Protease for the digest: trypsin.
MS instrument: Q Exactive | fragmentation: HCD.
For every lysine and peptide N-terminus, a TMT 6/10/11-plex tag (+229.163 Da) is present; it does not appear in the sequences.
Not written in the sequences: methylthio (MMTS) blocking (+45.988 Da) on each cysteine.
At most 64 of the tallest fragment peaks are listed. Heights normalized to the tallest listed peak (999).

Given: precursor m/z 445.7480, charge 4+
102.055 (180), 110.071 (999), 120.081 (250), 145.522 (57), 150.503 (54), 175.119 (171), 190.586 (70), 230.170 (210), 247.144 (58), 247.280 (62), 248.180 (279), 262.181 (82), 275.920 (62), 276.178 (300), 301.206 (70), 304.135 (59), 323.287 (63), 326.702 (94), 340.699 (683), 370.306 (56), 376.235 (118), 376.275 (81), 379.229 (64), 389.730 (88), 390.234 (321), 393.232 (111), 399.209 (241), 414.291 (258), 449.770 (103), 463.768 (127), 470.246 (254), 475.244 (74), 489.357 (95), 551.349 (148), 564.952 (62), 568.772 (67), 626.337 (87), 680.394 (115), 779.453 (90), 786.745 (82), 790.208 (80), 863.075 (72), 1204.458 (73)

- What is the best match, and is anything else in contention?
  AIHEVFEVGVASHR (confidence 99%)

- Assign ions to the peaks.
  102.06 = imm(E); 110.07 = imm(H); 120.08 = imm(F); 175.12 = y1; 230.17 = intact tag; 247.14 = internal VF; 276.18 = b3^2+; 301.21 = b1; 340.70 = b4^2+; 390.23 = b5^2+; 399.21 = y3; 414.29 = b2; 463.77 = b6^2+; 470.25 = y4; 551.35 = b3; 626.34 = y6; 680.39 = b4; 779.45 = b5

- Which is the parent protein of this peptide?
  Ras-related GTP-binding protein (RRAGC, G1TBT4), residues 350 to 363.

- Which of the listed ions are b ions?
  b1, b2, b3, b4, b5 and b6.

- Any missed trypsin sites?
  Zero missed sites.

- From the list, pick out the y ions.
  y1, y3, y4 and y6.